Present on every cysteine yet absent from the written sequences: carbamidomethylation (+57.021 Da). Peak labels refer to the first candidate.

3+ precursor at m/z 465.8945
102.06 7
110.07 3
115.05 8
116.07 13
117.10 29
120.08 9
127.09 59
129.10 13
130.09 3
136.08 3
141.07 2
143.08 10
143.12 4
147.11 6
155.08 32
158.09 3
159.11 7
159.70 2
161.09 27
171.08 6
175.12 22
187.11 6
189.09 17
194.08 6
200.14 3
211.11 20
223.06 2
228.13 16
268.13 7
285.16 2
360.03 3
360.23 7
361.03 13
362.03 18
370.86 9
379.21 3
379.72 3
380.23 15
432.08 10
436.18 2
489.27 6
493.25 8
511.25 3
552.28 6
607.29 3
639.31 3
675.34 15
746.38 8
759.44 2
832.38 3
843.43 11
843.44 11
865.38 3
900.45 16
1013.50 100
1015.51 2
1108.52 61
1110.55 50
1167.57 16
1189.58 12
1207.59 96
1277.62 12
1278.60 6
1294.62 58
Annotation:
* 175.12 = y1
* 379.21 = y3
* 493.25 = y5
* 607.29 = y7
* 865.38 = y11
* 511.25 = y12 2+
* 1108.52 = y13
* 1207.59 = y14
* 1294.62 = y15
* 189.09 = b2
* 675.34 = b7
* 158.09 = y1-NH3
* 1189.58 = y14-H2O
* 171.08 = b2-H2O
* 161.09 = a2
* 120.08 = immonium F
Candidate: TSVSRSGGGGGGGFGR
Assignment confidence: near certain
Modified residues: none; Elemental formula: C55H90N22O21; Theoretical neutral mass: 1394.6651 Da; Intensity explained: 37%; Taxon: Homo sapiens; Observed mass: 1394.662 Da; Cleavage: one end was not made by the enzyme; Order not fixed by the main ion series: S6-G7, F14-G15

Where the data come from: The sample material stems from Homo sapiens. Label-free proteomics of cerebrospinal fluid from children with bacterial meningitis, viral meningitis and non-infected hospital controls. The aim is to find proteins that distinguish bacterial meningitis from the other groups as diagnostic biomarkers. Experimental condition: material: cerebrospinal fluid. Proteins were cut into peptides with trypsin. Note that the instrument was Q Exactive. Processing: isotope clusters collapsed and converted to charge 1; other peaks left as measured.